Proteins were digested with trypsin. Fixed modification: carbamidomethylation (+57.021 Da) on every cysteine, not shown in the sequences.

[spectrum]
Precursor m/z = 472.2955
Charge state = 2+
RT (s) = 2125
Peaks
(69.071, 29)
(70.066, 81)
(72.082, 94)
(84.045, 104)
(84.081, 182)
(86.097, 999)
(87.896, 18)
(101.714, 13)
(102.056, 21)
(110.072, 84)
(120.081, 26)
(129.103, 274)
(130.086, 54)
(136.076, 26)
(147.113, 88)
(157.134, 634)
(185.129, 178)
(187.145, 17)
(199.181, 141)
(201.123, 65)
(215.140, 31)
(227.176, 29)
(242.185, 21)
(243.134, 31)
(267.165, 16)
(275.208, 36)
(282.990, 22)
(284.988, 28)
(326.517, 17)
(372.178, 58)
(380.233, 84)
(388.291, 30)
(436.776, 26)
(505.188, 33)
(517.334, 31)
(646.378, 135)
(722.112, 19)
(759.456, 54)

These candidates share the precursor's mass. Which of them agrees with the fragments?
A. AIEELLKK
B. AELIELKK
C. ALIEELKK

C. Matched b and y ions stand at 7 for A, 5 for B and 9 for C.

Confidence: 0.99
Identified fragments: 147.113 y1, 275.208 y2, 388.291 y3, 517.334 y4, 646.378 y5, 759.456 y6, 380.233 y6^2, 436.776 y7^2, 185.129 b2, 129.103 y1-H2O, 130.086 y1-NH3, 157.134 a2, 199.181 internal LI-CO, 215.140 internal IE-CO, 227.176 internal LI, 242.185 internal LK, 243.134 internal IE, 372.178 internal IEE, 84.045 imm E-H2O, 84.081 imm K-NH3, 86.097 imm L/I, 102.056 imm E